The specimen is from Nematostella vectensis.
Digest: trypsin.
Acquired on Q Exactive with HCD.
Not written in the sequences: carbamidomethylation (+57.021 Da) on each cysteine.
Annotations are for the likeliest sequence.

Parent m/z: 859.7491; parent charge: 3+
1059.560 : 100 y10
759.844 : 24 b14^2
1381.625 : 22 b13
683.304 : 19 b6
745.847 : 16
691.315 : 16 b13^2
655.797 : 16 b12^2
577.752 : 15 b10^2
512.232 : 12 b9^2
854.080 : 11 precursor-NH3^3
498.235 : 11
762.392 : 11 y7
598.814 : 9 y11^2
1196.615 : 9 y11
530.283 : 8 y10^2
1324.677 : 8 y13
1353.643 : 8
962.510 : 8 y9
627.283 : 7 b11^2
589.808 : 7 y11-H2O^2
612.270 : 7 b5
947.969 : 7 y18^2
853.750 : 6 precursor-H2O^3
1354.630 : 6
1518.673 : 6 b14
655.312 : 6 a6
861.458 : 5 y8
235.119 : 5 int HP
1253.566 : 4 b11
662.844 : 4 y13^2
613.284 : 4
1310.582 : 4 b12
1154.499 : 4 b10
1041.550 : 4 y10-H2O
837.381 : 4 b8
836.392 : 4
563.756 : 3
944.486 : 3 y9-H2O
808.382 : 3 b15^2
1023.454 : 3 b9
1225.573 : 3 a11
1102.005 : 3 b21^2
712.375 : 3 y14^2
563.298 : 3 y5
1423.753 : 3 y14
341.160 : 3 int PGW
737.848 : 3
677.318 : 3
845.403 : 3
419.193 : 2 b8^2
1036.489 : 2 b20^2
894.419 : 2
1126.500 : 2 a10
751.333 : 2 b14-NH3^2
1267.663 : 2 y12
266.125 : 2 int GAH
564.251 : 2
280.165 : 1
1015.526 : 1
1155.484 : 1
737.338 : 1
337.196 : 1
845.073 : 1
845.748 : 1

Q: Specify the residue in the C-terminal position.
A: It is arginine (R).

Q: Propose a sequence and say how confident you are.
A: RCGTHAPGWMVGAHPTVAQGMVTR
Posterior probability: 99%

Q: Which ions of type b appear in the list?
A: b5, b6, b8, b9, b10, b11, b12, b13, b14, b15, b20 and b21.

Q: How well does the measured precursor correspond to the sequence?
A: -2.2 ppm, based on a calculated m/z of 859.7510.